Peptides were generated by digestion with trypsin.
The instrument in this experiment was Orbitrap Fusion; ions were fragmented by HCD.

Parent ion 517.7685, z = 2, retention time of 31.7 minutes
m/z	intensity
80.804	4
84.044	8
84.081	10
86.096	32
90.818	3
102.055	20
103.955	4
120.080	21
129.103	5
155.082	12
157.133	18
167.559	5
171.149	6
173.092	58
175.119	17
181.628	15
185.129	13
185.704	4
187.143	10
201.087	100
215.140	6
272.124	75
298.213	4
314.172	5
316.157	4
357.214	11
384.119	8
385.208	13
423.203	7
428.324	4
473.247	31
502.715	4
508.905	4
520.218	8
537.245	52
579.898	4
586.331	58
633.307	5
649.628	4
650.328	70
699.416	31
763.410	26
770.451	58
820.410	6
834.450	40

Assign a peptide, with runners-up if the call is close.
AEALLNTM[+15.9949]R 0.99

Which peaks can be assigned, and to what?
E-H2O immonium at 84.04 | L/I immonium at 86.10 | E immonium at 102.06 | int AL-CO at 157.13 | a2 at 173.09 | y1 at 175.12 | int AL at 185.13 | b2 at 201.09 | b3 at 272.12 | int ALL at 298.21 | int EAL at 314.17 | a4 at 357.21 | b4 at 385.21 | y3 at 423.20 | y8-H2O++ at 473.25 | y4-NH3 at 520.22 | y4 at 537.25 | y5-CH4SO at 586.33 | y5-NH3 at 633.31 | y5 at 650.33 | y6-CH4SO at 699.42 | y6 at 763.41 | y7-CH4SO at 770.45 | y7 at 834.45

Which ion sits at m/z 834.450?
m/z 834.450 = y7; the last 7 residues (ALLNTMR), charge 1+.